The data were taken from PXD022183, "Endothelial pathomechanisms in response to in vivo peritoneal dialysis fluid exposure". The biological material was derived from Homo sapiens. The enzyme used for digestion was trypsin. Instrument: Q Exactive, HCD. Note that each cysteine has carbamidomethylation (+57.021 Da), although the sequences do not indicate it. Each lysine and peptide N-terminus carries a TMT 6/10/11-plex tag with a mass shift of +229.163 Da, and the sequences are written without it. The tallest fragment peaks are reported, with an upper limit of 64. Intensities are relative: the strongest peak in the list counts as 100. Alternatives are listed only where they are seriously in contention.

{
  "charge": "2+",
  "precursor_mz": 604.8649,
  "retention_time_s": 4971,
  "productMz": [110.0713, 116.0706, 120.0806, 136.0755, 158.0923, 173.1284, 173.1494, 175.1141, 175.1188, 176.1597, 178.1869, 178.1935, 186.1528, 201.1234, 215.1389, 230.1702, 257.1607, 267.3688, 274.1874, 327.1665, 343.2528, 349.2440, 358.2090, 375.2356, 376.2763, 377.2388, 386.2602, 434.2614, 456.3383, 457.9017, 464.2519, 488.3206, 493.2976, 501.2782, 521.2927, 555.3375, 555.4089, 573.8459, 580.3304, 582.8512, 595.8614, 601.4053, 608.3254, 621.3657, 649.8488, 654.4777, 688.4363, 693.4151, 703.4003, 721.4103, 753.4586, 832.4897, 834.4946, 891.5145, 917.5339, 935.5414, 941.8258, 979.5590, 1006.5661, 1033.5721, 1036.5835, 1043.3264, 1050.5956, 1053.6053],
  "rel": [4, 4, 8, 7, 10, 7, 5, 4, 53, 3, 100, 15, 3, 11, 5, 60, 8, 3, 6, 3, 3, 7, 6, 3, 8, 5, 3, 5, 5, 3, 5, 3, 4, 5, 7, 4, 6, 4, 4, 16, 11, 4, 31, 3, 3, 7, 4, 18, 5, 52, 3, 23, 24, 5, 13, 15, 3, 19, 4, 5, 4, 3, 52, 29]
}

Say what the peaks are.
175.1188 [y1] | 274.1874 [y2] | 375.2356 [y3] | 488.3206 [y4] | 601.4053 [y5] | 688.4363 [y6] | 832.4897 [y8] | 377.2388 [b1] | 434.2614 [b2] | 521.2927 [b3] | 608.3254 [b4] | 721.4103 [b5] | 834.4946 [b6] | 935.5414 [b7] | 158.0923 [y1-NH3] | 257.1607 [y2-NH3] | 358.2090 [y3-NH3] | 703.4003 [b5-H2O] | 917.5339 [b7-H2O] | 349.2440 [a1] | 493.2976 [a3] | 580.3304 [a4] | 693.4151 [a5] | 595.8614 [p-H2O++] | 173.1284 [internal SL-CO] | 201.1234 [internal SL] | 215.1389 [internal IT] | 120.0806 [imm F] | 230.1702 [tag ion]

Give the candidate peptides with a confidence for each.
FGSSLITVR
ID confidence: 0.99
Other contenders: nothing close

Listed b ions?
b1, b2, b3, b4, b5, b6 and b7.